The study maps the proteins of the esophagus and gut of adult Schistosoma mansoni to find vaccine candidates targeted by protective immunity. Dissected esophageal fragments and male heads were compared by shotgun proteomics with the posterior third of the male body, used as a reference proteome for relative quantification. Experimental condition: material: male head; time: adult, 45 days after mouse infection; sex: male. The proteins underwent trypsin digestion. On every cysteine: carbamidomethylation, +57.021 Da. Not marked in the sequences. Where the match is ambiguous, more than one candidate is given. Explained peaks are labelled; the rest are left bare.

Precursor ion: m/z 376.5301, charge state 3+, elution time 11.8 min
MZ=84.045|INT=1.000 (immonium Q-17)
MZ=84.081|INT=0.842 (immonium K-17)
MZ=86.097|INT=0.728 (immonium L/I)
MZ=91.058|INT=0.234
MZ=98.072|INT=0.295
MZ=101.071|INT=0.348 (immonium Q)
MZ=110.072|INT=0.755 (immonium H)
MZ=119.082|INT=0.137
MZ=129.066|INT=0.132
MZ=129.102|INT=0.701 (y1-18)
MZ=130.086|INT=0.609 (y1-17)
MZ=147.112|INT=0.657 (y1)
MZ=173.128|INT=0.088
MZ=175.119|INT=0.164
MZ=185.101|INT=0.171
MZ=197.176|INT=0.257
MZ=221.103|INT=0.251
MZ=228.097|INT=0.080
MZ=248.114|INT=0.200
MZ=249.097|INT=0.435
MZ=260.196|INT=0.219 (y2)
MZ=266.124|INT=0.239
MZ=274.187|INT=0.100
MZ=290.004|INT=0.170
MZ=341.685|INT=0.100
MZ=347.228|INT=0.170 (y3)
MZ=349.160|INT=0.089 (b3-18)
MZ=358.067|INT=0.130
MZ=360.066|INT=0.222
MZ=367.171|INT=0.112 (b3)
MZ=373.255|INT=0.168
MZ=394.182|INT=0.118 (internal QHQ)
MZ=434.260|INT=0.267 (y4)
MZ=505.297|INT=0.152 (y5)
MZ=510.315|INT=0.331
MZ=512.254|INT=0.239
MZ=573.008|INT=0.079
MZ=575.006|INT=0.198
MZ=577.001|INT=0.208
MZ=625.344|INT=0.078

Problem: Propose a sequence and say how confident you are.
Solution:
#1 TQHQQASSLK | very high, 99%

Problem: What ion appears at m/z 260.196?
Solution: The ion observed at m/z 260.196 is y2. It represents the last 2 residues (LK), charge 1+.

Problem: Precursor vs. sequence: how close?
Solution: Error -4.1 ppm vs. calculated m/z 376.5316.

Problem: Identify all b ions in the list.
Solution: b3.

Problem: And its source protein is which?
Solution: Sm 20.8 (Sm 20.8, P91804), residues 74 to 83.